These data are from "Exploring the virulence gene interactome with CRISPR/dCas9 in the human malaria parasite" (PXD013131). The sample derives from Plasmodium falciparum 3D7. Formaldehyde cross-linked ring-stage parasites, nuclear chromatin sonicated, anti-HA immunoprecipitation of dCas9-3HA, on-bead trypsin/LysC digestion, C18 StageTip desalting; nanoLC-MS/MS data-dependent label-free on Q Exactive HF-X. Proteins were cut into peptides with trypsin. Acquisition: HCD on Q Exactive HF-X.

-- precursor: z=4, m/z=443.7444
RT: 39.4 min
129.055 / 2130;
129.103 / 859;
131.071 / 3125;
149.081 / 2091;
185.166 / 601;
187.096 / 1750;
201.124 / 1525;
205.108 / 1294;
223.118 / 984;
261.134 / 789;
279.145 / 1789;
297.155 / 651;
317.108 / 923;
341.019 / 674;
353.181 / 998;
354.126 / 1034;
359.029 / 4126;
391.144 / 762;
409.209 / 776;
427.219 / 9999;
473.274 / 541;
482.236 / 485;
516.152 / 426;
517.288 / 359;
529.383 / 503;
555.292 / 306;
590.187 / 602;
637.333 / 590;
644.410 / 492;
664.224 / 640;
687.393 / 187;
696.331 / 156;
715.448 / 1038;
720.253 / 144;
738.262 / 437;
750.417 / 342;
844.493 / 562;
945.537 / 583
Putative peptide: EKQNVDITEADIIRK
Confidence: highly likely
Mods: none; Molecular formula: C75H130N22O27; Calculated mass: 1770.9476 Da; Mass error: +0.5 ppm; Bond coverage: 5 of 14; From protein: PRE-binding protein (PF3D7_1011800, Q8IJS7); Species: Plasmodium falciparum; Observed mass: 1770.948 Da
Fragment matches:
129.103	y1-H2O+
473.274	y8++
482.236	b4-H2O+
529.383	y4+
644.410	y5+
696.331	b6-H2O+
715.448	y6+
844.493	y7+
945.537	y8+